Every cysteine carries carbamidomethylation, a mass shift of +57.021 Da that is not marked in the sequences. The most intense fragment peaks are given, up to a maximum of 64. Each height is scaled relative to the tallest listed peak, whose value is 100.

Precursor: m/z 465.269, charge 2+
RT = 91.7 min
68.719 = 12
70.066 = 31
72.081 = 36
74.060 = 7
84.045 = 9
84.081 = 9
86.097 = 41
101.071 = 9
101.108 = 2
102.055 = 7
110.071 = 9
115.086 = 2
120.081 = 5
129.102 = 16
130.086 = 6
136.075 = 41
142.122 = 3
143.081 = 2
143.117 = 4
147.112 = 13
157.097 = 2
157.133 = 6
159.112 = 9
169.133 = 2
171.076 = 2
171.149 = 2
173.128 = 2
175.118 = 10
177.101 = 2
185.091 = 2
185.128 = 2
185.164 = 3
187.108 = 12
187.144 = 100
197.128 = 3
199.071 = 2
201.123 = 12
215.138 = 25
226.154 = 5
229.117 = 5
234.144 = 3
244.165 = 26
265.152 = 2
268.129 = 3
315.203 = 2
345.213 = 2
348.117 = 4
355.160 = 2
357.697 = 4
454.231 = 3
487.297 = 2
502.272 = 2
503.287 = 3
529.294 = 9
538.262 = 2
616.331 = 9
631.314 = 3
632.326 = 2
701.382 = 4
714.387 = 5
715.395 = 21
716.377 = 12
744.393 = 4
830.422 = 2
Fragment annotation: y1 at 147.11; y2 at 244.17; y3 at 345.21; y5 at 529.29; y5^2 at 265.15; y6 at 616.33; y7 at 715.40; b2 at 215.14; y1-18 at 129.10; y1-17 at 130.09; y2-18 at 226.15; b2-18 at 197.13; a1 at 74.06; a2 at 187.14; internal SP-28 at 157.10; internal VS-28 at 159.11; internal SP at 185.09; internal VS at 187.11; immonium P at 70.07; immonium V at 72.08; immonium K-17 at 84.08; immonium L/I at 86.10; immonium K at 101.11
Match: TIVSPSTPK (tentative) / TIVSIGDPK (tentative)
Measured neutral mass: 928.523 Da

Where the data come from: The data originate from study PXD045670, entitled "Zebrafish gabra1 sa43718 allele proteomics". The sample was taken from Danio rerio. Protease: trypsin. For these measurements the instrument was Q Exactive.